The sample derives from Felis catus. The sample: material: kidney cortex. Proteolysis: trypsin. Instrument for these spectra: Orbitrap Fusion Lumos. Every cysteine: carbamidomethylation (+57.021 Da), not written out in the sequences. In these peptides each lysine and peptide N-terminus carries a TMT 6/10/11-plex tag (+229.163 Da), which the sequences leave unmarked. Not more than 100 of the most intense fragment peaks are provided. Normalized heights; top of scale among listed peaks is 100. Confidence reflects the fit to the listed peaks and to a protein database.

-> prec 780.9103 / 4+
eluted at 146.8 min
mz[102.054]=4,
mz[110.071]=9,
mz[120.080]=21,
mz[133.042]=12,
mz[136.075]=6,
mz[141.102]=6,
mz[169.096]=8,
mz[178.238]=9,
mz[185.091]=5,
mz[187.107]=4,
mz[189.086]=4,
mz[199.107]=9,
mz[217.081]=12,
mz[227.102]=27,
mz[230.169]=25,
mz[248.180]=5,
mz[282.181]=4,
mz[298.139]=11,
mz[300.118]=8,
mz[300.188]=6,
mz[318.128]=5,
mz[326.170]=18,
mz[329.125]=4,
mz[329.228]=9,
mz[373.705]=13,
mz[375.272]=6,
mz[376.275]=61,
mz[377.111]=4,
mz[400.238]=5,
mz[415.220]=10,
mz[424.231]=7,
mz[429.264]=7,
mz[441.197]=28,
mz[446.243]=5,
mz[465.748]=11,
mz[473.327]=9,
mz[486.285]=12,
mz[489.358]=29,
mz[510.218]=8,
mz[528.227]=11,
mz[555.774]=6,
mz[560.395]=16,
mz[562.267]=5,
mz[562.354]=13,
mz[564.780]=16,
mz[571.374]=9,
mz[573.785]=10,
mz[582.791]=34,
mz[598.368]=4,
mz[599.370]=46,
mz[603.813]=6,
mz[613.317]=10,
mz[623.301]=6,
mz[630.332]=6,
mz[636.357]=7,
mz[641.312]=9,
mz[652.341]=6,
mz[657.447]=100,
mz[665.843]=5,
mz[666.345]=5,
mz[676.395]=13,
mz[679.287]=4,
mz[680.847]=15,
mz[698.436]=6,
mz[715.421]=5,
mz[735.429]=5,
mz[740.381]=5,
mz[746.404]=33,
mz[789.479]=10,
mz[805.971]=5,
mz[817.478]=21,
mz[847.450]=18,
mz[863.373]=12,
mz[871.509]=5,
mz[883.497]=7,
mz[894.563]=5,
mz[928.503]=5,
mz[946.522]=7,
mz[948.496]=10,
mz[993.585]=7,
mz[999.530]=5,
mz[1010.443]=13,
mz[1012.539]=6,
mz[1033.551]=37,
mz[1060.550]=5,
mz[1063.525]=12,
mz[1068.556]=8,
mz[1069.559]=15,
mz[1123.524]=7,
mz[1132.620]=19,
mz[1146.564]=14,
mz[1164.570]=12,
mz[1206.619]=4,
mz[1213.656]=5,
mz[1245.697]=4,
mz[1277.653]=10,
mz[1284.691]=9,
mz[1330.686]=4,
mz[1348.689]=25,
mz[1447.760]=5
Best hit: AQGIM[+15.9949]TTDTLAPEVDSLVSECPALK
Est. probability: 0.99
Other possibilities: n/a
Molecular formula: C128[13C]8H228N30[15N]2O46S2
Mass error: -0.5 ppm
Intensity explained: 65%
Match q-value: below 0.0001
Protein match: medium-chain acyl-CoA ligase (ACSM1, A0ABI7Z394)
Protein positions: 159-183
Neutral mass: 3119.612 Da
Residues the ladder does not order: A1-Q2, P12-V14, D15-S16
Fragment annotation: 102.054 = Imm-E | 133.042 = Imm-C(cam) | 141.102 = int. AP-CO | 169.096 = int. AP | 187.107 = int. VS | 189.086 = int. TD-CO | 199.107 = int. PE-CO | 217.081 = int. TD | 227.102 = int. PE | 230.169 = tag ion | 282.181 = int. LAP | 298.139 = int. APE | 300.118 = int. TTD-H2O | 300.188 = int. SLV | 318.128 = int. TTD | 326.170 = int. PEV | 329.125 = int. CPA | 329.228 = y4++ | 376.275 = y1 | 377.111 = int. SEC | 415.220 = int. VDSL | 429.264 = b2 | 441.197 = int. PEVD | 486.285 = b3 | 489.358 = y2 | 528.227 = int. PEVDS | 560.395 = y3 | 571.374 = a4 | 599.370 = b4 | 641.312 = int. PEVDSL | 657.447 = y4 | 746.404 = b5 | 817.478 = y5 | 847.450 = b6 | 928.503 = y6-H2O | 946.522 = y6 | 948.496 = b7 | 999.530 = b8-CH4SO | 1033.551 = y7 | 1063.525 = b8 | 1132.620 = y8 | 1146.564 = b9-H2O | 1164.570 = b9 | 1213.656 = b10-CH4SO | 1245.697 = y9 | 1277.653 = b10 | 1284.691 = b11-CH4SO | 1330.686 = b11-H2O | 1348.689 = b11 | 1447.760 = y11